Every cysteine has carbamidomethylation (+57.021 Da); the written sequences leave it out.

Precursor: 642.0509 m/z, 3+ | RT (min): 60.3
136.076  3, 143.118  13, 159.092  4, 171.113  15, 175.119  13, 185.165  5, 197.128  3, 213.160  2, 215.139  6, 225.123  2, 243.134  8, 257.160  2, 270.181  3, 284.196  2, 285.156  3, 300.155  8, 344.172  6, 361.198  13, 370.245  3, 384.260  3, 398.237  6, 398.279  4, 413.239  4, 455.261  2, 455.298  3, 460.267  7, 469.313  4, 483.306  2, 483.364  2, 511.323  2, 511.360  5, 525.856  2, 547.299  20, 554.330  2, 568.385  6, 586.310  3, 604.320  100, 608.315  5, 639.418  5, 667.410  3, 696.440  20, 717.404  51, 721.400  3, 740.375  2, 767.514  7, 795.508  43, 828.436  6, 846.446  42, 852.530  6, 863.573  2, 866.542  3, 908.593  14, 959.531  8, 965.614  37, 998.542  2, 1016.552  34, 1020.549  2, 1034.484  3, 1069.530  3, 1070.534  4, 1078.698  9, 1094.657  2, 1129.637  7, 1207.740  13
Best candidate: KLGVIGAGVIGLELGSVWR (99%)
Elemental formula: C89H150N24O23
Monoisotopic mass: 1923.1306 Da
Precursor mass error: +0.2 ppm
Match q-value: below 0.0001
Precursor neutral mass: 1923.131 Da
Order not fixed by the main ion series: K1-V4
Fragment annotation:
136.076  3 <?>, 143.118  13 <LG-CO internal>, 159.092  4 <immonium W>, 171.113  15 <LG internal>, 175.119  13 <y1>, 185.165  5 <VI-CO internal>, 197.128  3 <?>, 213.160  2 <VI internal>, 215.139  6 <LE-CO internal>, 225.123  2 <LE-H2O internal>, 243.134  8 <LE internal>, 257.160  2 <?>, 270.181  3 <LGV internal>, 284.196  2 <IGL internal>, 285.156  3 <GAGV internal>, 300.155  8 <GLE internal>, 344.172  6 <y2-NH3>, 361.198  13 <y2>, 370.245  3 <?>, 384.260  3 <?>, 398.237  6 <?>, 398.279  4 <b4>, 413.239  4 <IGLE internal>, 455.261  2 <?>, 455.298  3 <?>, 460.267  7 <y3>, 469.313  4 <?>, 483.306  2 <b11++>, 483.364  2 <a5>, 511.323  2 <?>, 511.360  5 <b5>, 525.856  2 <?>, 547.299  20 <y4>, 554.330  2 <?>, 568.385  6 <b6>, 586.310  3 <y5-H2O>, 604.320  100 <y5>, 608.315  5 <?>, 639.418  5 <b7>, 667.410  3 <?>, 696.440  20 <b8>, 717.404  51 <y6>, 721.400  3 <?>, 740.375  2 <?>, 767.514  7 <a9>, 795.508  43 <b9>, 828.436  6 <y7-H2O>, 846.446  42 <y7>, 852.530  6 <?>, 863.573  2 <?>, 866.542  3 <?>, 908.593  14 <b10>, 959.531  8 <y8>, 965.614  37 <b11>, 998.542  2 <y9-H2O>, 1016.552  34 <y9>, 1020.549  2 <?>, 1034.484  3 <?>, 1069.530  3 <?>, 1070.534  4 <?>, 1078.698  9 <b12>, 1094.657  2 <?>, 1129.637  7 <y10>, 1207.740  13 <b13>

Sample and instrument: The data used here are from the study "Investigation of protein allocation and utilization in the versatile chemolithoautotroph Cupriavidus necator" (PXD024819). Sample: Cupriavidus necator H16. Experimental condition: strain: H16 (DSM 428); genome: GCA_000009285.2; material: whole cells; setting: chemostat steady state; medium: minimal medium, ammonium limitation (fructose carbon source); dilution rate: 0.20 per hour. The digest was prepared with trypsin. Tandem mass spectra were obtained on Q Exactive HF by means of HCD fragmentation.